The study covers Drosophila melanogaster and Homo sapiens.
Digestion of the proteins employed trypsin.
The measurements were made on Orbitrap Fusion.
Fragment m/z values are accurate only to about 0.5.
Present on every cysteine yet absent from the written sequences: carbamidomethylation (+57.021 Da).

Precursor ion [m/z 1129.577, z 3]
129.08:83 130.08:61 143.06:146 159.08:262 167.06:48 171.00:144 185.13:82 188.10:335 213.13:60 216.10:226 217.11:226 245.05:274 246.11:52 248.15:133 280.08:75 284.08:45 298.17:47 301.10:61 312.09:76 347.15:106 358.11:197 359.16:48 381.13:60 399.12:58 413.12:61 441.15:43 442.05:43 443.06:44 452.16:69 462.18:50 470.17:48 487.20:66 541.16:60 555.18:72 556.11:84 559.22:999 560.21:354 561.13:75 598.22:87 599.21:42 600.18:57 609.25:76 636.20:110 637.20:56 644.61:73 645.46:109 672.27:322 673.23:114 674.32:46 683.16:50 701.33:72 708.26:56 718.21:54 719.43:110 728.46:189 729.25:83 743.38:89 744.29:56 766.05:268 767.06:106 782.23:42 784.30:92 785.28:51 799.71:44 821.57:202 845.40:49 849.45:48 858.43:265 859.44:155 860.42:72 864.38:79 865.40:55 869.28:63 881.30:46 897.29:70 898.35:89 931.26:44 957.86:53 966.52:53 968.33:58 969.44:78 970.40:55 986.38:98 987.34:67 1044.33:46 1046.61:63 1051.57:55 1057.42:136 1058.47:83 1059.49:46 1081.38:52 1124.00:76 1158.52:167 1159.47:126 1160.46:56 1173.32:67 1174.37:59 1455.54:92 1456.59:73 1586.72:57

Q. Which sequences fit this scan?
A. NTPFLYDLVMTHALEWPSLTAQWLPDVTK (prob. 99%)

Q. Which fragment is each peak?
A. 129.08 (y1-18) | 159.08 (imm W) | 188.10 (a2) | 216.10 (b2) | 248.15 (y2) | 280.08 (y5^2+) | 347.15 (y3) | 462.18 (y4) | 555.18 (b5-18) | 556.11 (b5-17) | 559.22 (y5) | 560.21 (y5 M+1) | 636.20 (y11^2+) | 672.27 (y6) | 673.23 (y6 M+1) | 728.46 (y13^2+) | 821.57 (y14^2+) | 858.43 (y7) | 859.44 (y7 M+1) | 966.52 (b16^2+) | 986.38 (y8) | 987.34 (y8 M+1) | 1046.61 (y18^2+) | 1057.42 (y9) | 1158.52 (y10) | 1159.47 (y10 M+1)

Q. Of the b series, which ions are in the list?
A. b2 and b16.

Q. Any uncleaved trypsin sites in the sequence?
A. None.

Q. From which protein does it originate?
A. Chromatin assembly factor 1 p55 subunit (Caf1-55, Q24572, Drosophila melanogaster), residues 31 to 59.

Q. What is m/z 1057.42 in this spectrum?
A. m/z 1057.42 is identified as y9, representing the last 9 residues (AQWLPDVTK), charge 1+.